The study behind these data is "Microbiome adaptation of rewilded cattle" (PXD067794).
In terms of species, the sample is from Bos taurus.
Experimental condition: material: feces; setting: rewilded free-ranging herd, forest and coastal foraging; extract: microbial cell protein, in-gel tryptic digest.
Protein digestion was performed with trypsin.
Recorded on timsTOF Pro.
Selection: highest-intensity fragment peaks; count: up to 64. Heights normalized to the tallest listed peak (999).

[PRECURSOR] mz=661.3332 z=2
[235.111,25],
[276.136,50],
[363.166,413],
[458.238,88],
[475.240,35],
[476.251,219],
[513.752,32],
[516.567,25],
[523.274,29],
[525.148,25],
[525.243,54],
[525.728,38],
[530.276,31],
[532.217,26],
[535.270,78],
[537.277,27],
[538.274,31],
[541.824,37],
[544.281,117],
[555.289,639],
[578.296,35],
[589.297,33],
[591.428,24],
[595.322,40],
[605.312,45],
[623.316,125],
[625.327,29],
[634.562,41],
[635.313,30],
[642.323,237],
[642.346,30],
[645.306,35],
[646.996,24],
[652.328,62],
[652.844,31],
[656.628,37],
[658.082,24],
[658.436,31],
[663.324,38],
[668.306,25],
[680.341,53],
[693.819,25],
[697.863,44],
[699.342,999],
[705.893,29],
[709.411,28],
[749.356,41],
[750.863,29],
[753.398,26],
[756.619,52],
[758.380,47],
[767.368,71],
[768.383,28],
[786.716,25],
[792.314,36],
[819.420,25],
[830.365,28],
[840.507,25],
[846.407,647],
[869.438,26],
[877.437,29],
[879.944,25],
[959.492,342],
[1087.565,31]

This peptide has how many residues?
It has 12 residues.

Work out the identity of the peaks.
[(699.342, "y7"), (846.407, "y8"), (555.289, "y5"), (363.166, "b3"), (959.492, "y9"), (642.323, "y6"), (476.251, "b4"), (623.316, "b5"), (544.281, "y10++"), (458.238, "y4"), (535.270, "y10-H2O++"), (767.368, "b7"), (652.328, "parent-H2O++"), (680.341, "b6"), (276.136, "int FQ"), (605.312, "b5-H2O"), (749.356, "b7-H2O"), (595.322, "a5"), (663.324, "b6-NH3"), (1087.565, "y10"), (235.111, "b2")]

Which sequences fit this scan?
SFQLFGSPPGQ[Deamidated]R (highly likely, 95%)

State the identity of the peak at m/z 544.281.
m/z 544.281 is identified as y10++, representing the last 10 residues (QLFGSPPGQR), charge 2+.